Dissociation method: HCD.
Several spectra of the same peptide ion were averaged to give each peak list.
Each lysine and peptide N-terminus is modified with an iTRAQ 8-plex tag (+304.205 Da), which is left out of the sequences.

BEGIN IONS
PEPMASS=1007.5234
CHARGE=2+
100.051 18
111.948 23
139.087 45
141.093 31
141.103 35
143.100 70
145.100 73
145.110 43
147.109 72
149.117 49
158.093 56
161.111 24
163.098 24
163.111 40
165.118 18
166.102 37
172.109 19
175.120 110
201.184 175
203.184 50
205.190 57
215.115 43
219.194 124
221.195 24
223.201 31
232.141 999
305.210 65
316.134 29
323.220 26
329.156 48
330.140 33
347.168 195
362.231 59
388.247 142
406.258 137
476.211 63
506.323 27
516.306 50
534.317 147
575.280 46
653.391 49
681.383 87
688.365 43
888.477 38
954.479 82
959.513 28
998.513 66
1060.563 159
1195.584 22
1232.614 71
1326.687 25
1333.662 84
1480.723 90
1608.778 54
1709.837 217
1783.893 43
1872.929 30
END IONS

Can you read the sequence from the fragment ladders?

Precursor m/z 1007.5234 at 2+ works out to 2013.032 Da neutral mass.

y series, read from the C-terminus, beginning at water plus a proton (19.018):
y1 175.120: +156.102 = R
y2 232.141: +57.021 = G
y3 347.168: +115.027 = a mass that would fit D
y4 476.211: +129.043 = E
y5 575.280: +99.069 = V
y6 688.365: +113.085 = L/I
y8 888.477: +200.112 = a gap, perhaps L/I + S, or T + V
y9 959.513: +71.036 = A
y10 1060.563: +101.050 = T
y12 1232.614: +172.051 = a gap, perhaps D + G
y13 1333.662: +101.048 = T
y14 1480.723: +147.061 = F
y15 1608.778: +128.055 = Q
Taking the last y ion from MH+ leaves 405.26 = T with the terminal +304.21

b ions, from the N-terminus, starting at a proton (1.007):
b1 406.258: +405.251 = T with the terminal +304.21
b2 534.317: +128.059 = Q
b3 681.383: +147.066 = F
b? 954.479: +273.096 = a gap, perhaps S + W
b? 1326.687: +372.208 = an open gap

What the steps support is TQFT[172.051]TA[200.112]LVE[115.027]GR; they leave the rest open. Mass does not tell L from I, so L stands for either.

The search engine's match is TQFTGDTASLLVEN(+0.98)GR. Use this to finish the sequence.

172.051 Da is GD, whose residues add up to 172.048.
200.112 Da is SL, whose residues add up to 200.116.
115.027 Da is N(+0.98), whose residues add up to 115.027.
Whole peptide: calculated 2013.032 Da, measured 2013.032.

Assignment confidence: 99%
Peak assignments: 158.093: y_1-NH3+, 175.120: y_1+, 215.115: y_2-NH3+, 232.141: y_2+, 305.210: tag ion, 329.156: y_3-H2O+, 330.140: y_3-NH3+, 347.168: y_3+, 406.258: b_1+, 476.211: y_4+, 506.323: a_2+, 516.306: b_2-H2O+, 534.317: b_2+, 575.280: y_5+, 653.391: a_3+, 681.383: b_3+, 688.365: y_6+, 888.477: y_8+, 954.479: b_6+, 959.513: y_9+, 998.513: p-H2O++, 1060.563: y_10+, 1195.584: b_9-H2O+, 1232.614: y_12+, 1326.687: b_10+, 1333.662: y_13+, 1480.723: y_14+, 1608.778: y_15+